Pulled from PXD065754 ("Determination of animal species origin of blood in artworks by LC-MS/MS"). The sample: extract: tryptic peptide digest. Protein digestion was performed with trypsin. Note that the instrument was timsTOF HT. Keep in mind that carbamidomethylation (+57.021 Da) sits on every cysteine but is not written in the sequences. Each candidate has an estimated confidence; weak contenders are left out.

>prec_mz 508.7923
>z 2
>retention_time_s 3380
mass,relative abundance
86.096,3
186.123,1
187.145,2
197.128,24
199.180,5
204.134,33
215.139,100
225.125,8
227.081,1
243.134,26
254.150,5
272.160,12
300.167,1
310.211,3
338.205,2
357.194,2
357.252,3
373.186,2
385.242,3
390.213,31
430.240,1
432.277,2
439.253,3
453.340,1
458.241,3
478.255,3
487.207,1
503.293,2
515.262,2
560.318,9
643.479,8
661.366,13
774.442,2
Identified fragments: 86.10 [immonium L/I], 186.12 [y2-H2O], 204.13 [y2], 215.14 [a2], 225.13 [b2-H2O], 243.13 [b2], 254.15 [internal-ITG-H2O], 272.16 [internal-ITG], 338.21 [b3-H2O], 357.19 [internal-GLW], 373.19 [y3-NH3], 385.24 [internal-LITG], 390.21 [y3], 439.25 [b4-H2O], 458.24 [internal-TGLW], 503.29 [y4], 560.32 [y5], 661.37 [y6], 774.44 [y7]
Peptide: Q[+0.9840]LITGLWGK - very high
Modified residues: deamidation on Q1
Molecular formula: C48H77N11O13
Monoisotopic mass: 1015.5702 Da
Error: -0.2 ppm
Explained intensity: 82%
Cleavages seen: 6 of 8
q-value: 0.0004
Precursor neutral mass: 1015.570 Da
Order taken from the database: Q1-L2, G8-K9